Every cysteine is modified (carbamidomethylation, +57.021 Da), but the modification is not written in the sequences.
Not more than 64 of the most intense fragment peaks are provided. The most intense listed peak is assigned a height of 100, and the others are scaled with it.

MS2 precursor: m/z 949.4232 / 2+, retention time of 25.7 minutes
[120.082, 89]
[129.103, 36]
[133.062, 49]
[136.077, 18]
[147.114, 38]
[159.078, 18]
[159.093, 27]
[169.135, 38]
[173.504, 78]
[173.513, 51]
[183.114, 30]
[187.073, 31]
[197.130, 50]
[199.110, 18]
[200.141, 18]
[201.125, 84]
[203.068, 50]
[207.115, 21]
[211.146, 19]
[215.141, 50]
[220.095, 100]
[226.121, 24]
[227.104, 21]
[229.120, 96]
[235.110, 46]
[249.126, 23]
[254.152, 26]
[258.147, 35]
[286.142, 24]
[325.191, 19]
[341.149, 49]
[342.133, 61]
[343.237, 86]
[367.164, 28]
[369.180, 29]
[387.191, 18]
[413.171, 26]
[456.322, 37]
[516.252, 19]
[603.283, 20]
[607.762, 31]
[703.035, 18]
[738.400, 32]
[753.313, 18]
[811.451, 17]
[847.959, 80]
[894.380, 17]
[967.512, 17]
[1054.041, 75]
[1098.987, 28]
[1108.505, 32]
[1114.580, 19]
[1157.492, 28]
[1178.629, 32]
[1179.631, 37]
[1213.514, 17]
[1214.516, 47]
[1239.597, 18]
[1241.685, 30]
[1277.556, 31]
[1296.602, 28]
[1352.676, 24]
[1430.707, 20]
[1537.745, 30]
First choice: GEVTFSPYSNSGAFSFSN
Confidence: 90%
Calculated monoisotopic mass: 1896.8166 Da | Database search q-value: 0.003 | Neutral mass: 1896.832 Da | Termini: one end was not made by the enzyme
Labelled peaks: 120.08 is imm F, 133.06 is y_1, 136.08 is imm Y, 159.08 is a_2, 187.07 is b_2, 203.07 is y_2-NH3, 220.10 is y_2, 258.15 is a_3, 286.14 is b_3, 367.16 is y_3, 369.18 is b_4-H2O, 387.19 is b_4, 516.25 is b_5-H2O, 603.28 is b_6-H2O, 1277.56 is y_12

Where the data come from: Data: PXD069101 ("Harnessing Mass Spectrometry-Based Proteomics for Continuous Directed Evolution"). The origin of the sample is Saccharomyces cerevisiae. Recorded for this sample: method: nano C18 LC, Orbitrap Fusion DDA, label-free. The proteins were cleaved with trypsin. Dissociation method: HCD.